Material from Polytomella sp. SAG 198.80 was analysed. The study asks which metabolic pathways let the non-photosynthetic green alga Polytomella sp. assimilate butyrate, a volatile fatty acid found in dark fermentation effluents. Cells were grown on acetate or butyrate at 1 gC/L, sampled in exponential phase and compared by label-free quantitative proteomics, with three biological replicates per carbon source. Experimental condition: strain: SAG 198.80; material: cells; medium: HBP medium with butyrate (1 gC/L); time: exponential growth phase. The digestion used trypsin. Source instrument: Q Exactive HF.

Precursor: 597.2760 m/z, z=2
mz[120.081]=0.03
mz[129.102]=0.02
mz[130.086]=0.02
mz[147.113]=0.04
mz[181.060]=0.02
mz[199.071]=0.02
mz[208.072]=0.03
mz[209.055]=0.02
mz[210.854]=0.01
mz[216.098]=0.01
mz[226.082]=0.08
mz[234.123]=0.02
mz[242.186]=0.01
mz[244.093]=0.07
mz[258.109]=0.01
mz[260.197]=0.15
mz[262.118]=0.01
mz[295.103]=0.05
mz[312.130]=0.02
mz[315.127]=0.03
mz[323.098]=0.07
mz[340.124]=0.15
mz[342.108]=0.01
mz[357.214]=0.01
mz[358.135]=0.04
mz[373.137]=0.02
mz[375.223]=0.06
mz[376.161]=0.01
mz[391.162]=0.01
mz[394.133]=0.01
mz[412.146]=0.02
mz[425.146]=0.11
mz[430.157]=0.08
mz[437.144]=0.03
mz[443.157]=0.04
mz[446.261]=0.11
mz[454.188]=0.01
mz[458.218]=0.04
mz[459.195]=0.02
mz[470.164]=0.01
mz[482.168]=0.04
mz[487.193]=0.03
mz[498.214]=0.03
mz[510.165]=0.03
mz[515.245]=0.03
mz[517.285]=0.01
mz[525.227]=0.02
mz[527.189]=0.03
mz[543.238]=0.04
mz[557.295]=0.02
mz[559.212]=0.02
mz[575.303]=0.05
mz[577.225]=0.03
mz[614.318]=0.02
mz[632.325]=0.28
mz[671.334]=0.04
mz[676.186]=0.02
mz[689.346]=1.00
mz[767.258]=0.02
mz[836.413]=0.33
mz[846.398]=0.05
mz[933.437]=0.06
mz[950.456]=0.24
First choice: ENNFGGEADLK, probability 99%
PTMs: none; Elemental formula: C50H76N14O20; Precursor error: +1.2 ppm; Share of listed intensity explained: 75%; Bonds covered: 9 of 10; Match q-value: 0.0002; Precursor neutral mass: 1192.537 Da; Order not fixed by the main ion series: E1-N2
Fragment annotation:
m/z 147.113: y1
m/z 260.197: y2
m/z 375.223: y3
m/z 446.261: y4
m/z 575.303: y5
m/z 632.325: y6
m/z 689.346: y7
m/z 836.413: y8
m/z 950.456: y9
m/z 244.093: b2
m/z 358.135: b3
m/z 129.102: y1-H2O
m/z 130.086: y1-NH3
m/z 242.186: y2-H2O
m/z 357.214: y3-H2O
m/z 557.295: y5-H2O
m/z 614.318: y6-H2O
m/z 671.334: y7-H2O
m/z 933.437: y9-NH3
m/z 226.082: b2-H2O
m/z 340.124: b3-H2O
m/z 487.193: b4-H2O
m/z 216.098: a2
m/z 234.123: int. NF-CO
m/z 258.109: int. GEA
m/z 262.118: int. NF
m/z 315.127: int. GGEA
m/z 373.137: int. GEAD
m/z 376.161: int. NNF
m/z 391.162: int. FGGE
m/z 120.081: imm(F)